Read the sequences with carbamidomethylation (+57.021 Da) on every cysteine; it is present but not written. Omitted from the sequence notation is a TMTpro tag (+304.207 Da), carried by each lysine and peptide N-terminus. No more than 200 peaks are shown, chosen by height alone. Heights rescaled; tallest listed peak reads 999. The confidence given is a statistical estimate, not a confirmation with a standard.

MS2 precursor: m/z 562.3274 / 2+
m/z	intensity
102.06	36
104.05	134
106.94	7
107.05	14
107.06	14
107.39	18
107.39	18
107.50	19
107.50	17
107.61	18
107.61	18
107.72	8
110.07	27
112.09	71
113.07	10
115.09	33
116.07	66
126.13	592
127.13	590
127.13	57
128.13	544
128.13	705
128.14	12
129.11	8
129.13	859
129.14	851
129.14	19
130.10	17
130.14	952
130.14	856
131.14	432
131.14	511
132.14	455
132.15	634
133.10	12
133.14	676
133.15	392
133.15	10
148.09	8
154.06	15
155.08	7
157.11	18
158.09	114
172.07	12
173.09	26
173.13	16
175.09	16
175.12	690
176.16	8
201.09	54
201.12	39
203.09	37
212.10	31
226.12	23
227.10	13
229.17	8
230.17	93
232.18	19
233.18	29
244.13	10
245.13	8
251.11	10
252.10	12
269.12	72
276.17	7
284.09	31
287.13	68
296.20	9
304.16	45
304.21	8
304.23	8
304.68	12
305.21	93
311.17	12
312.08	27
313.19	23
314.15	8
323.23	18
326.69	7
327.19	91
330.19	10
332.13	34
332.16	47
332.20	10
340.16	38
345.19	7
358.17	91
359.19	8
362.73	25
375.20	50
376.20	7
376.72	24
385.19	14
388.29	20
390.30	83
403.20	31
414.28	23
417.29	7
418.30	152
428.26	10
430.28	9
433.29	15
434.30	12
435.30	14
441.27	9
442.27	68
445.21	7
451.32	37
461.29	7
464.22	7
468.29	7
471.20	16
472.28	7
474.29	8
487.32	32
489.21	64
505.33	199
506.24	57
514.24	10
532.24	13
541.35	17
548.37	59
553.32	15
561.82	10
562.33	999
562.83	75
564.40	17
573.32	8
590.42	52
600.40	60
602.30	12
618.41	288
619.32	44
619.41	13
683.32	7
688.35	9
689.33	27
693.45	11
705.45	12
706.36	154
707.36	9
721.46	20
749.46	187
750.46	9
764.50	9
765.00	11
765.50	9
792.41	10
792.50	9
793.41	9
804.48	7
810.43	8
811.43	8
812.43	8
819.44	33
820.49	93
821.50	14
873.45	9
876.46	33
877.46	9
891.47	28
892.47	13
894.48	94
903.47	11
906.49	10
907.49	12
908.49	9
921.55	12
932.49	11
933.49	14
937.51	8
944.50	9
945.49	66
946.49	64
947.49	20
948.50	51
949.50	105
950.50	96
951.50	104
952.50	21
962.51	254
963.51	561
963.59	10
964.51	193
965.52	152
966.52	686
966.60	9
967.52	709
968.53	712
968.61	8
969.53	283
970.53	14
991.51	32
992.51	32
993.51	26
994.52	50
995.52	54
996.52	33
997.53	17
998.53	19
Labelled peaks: y1+ at 175.12; y2+ at 304.16; y3+ at 375.20; y4+ at 506.24; y5+ at 619.32; y6+ at 706.36; b1+ at 418.30; b2+ at 505.33; b3+ at 618.41; b4+ at 749.46; b5+ at 820.49; y1-H2O+ at 157.11; y1-NH3+ at 158.09; y2-NH3+ at 287.13; y3-NH3+ at 358.17; y4-NH3+ at 489.21; y5-NH3+ at 602.30; y6-H2O+ at 688.35; y6-NH3+ at 689.33; b2-H2O+ at 487.32; b3-H2O+ at 600.40; a1+ at 390.30; a3+ at 590.42; a4+ at 721.46; a5+ at 792.50; prec-H2O++ at 553.32; prec++ at 562.33; int SIM-H2O at 314.15; int MAE at 332.13; int SIM at 332.16; int SIMA at 403.20; int IMAE at 445.21; imm(E) at 102.06; imm(M) at 104.05; imm(R-NH3) at 112.09; imm(R) at 129.11; whole tag at 305.21; tag reporter at 126.13; tag reporter at 127.13; tag reporter at 127.13; tag reporter at 128.13; tag reporter at 128.13; tag reporter at 128.14; tag reporter at 129.13; tag reporter at 129.14; tag reporter at 129.14; tag reporter at 130.14; tag reporter at 130.14; tag reporter at 131.14; tag reporter at 131.14; tag reporter at 132.14; tag reporter at 132.15; tag reporter at 133.14; tag reporter at 133.15; tag reporter at 133.15; y3+ 13C at 376.20; prec++ 13C at 562.83; b3+ 13C at 619.41; y6+ 13C at 707.36; b4+ 13C at 750.46; b5+ 13C at 821.50
First choice: ISIMAER (confidence 99%)
Modified residues: only the fixed ones
Elemental formula: C42[13C]7H87N11[15N]2O14S
Precursor error: +1.0 ppm
Explained intensity: 67%
Bond coverage: 6 of 6
Taxon: Homo sapiens
Measured neutral mass: 1122.640 Da

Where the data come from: Conditions of this sample: organism: Homo sapiens; influenza A virus; strain: A549; material: cells; fraction: F14. Digested with trypsin. Fragmentation | HCD.